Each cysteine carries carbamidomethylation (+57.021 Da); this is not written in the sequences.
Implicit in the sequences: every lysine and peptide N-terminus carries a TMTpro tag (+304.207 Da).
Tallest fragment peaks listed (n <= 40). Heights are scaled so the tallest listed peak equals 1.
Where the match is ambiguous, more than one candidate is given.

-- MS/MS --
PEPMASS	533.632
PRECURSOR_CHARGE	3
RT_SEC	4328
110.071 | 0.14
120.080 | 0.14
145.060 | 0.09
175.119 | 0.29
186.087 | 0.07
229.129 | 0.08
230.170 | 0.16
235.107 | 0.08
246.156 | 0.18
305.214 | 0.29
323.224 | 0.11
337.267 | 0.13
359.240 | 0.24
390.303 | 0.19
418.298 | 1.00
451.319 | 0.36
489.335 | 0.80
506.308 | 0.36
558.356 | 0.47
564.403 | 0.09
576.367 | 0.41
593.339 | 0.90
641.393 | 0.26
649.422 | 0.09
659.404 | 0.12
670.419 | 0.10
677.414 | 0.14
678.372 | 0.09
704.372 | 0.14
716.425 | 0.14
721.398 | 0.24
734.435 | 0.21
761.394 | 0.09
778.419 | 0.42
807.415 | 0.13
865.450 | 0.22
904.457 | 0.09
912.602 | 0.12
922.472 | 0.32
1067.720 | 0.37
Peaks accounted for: 175.119: y1, 246.156: y2, 359.240: y3, 506.308: y4, 593.339: y5, 721.398: y6, 778.419: y7, 865.450: y8, 922.472: y9, 418.298: b1, 489.335: b2, 576.367: b3, 677.414: b4, 734.435: b5, 229.129: y2-17, 704.372: y6-17, 761.394: y7-17, 904.457: y9-18, 558.356: b3-18, 659.404: b4-18, 716.425: b5-18, 390.303: a1, 649.422: a4, 145.060: internal GS, 186.087: internal GQ, 235.107: internal SF, 120.080: Imm-F, 305.214: tag ion
Top hit: LASTGSGQSFLAR
Reliability: high
PTMs: only the fixed ones; Protein: Protein Hook homolog 3 (Hook3, Q8BUK6); Protein's organism: Mus musculus; Precursor neutral mass: 1597.874 Da; Order not shown by the fragments: none

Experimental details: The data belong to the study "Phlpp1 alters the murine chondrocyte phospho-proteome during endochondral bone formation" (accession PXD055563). The sample was taken from Mus musculus. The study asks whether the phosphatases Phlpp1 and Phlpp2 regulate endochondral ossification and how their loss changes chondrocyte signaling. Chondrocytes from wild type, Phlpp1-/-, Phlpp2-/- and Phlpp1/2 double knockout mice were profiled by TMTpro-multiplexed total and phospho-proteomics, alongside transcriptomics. Sample details: material: chondrocytes; extract: total protein (unenriched); fraction: 10. Digestion protease: trypsin. Measured on Orbitrap Fusion Lumos.